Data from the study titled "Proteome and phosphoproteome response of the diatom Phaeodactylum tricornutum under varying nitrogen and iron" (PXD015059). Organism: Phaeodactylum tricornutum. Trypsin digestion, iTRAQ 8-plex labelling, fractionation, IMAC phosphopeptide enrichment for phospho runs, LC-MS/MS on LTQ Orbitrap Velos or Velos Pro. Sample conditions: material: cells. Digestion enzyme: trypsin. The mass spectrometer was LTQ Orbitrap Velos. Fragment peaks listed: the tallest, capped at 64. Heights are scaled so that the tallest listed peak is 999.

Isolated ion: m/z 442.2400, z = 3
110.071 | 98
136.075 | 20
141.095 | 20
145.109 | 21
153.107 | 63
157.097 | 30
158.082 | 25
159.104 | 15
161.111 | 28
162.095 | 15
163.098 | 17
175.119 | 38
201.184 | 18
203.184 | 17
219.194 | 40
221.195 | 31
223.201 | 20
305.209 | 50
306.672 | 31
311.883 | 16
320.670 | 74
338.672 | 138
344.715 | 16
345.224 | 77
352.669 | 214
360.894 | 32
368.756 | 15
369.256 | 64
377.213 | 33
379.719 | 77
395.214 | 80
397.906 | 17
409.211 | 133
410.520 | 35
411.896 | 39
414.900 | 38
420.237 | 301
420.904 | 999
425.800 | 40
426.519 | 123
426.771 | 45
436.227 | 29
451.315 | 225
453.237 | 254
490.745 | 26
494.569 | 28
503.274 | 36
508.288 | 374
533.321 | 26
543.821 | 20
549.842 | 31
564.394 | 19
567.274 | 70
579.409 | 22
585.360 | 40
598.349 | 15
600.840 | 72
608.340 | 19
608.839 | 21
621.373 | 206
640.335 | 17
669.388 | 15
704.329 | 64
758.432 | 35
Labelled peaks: imm(H) 110.071, imm(Y) 136.075, y1 175.119, y3 345.224, b3 2+ 352.669, y6 2+ 379.719, b4 2+ 409.211, b1 420.237, prec-CH4SO 3+ 420.904, y7 2+ 453.237, b5 2+ 490.745, b2-CH4SO 503.274, y4 508.288, b2 567.274, y5 621.373, b3-CH4SO 640.335, b3 704.329, y6 758.432
Interpretation: [iTRAQ8plex]-DM[Oxidation]HLYGLR
Est. probability: 0.99
Modifications: an iTRAQ 8-plex tag on the N-terminus and oxidation on M2 | Molecular formula: C51[13C]7H93N16[15N]O16S | Calculated mass: 1323.6912 Da | Mass error: +5.2 ppm | Share of listed intensity explained: 62% | Bond coverage: 6 of 7 | Source protein: Signal peptidase complex subunit 2 (PTTT1_LOCUS23744, A0A8J9S6Q0) | Position in protein: 106-113 | Taxon: Phaeodactylum tricornutum